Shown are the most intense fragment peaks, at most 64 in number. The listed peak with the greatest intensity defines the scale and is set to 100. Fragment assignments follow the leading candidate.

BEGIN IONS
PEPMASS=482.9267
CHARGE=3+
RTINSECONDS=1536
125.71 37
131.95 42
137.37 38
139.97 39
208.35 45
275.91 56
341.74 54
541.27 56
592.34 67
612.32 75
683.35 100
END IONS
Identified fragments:
b(7) 683.35
b(6) 612.32
y(5) 592.34
b(5) 541.27
Call: RPASEAAATTSTKR
Reliability: 90%
Lower-ranked matches: none close
Modifications: none
Matched intensity: 49%
Observed mass: 1445.758 Da

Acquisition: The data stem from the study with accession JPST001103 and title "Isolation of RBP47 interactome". Material from Arabidopsis thaliana was analysed. Proteolysis was carried out with trypsin. Mass spectrometer used: LTQ Orbitrap.